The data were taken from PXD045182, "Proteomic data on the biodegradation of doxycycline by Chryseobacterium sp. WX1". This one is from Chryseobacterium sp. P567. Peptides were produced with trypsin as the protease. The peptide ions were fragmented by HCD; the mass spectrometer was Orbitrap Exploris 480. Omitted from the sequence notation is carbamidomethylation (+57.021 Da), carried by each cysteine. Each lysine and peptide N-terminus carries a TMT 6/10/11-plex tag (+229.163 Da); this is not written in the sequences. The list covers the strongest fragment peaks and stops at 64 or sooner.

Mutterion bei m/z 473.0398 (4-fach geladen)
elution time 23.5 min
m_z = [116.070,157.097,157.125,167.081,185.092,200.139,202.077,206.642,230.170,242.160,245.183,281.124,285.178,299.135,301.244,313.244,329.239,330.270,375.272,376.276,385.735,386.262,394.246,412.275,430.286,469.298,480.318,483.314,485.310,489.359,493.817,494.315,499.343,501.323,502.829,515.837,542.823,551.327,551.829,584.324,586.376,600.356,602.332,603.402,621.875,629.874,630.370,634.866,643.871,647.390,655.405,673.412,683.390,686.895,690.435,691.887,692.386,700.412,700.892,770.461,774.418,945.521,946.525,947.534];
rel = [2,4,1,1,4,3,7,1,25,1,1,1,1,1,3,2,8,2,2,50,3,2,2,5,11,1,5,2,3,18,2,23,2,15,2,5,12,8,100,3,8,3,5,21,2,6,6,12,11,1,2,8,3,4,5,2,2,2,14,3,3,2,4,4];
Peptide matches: {"VTAEKDPSNLK": "99%"}
Modifications: only the fixed ones
Chemical formula: C75[13C]12H148N17[15N]3O25
Monoisotopic mass: 1888.1238 Da
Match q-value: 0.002
Precursor neutral mass: 1888.130 Da
Annotated peaks:
157.10	int PS-CO
167.08	int PS-H2O
185.09	int PS
230.17	tag ion
245.18	y2²⁺
281.12	int PSN-H2O
299.14	int PSN
301.24	a1
329.24	b1
376.28	y1
385.74	y5-NH3²⁺
394.25	y5²⁺
412.28	b2-H2O
430.29	b2
483.31	b3-H2O
485.31	b5-H2O²⁺
489.36	y2
494.32	b5²⁺
501.32	b3
542.82	b6-H2O²⁺
551.83	b6²⁺
584.32	int EKD-H2O
586.38	y3-NH3
600.36	b7²⁺
602.33	int EKD
603.40	y3
621.88	y7-NH3²⁺
630.37	b4
634.87	b8-H2O²⁺
643.87	b8²⁺
673.41	y4-NH3
690.44	y4
691.89	b9-H2O²⁺
692.39	b9-NH3²⁺
700.89	b9²⁺
770.46	y5-NH3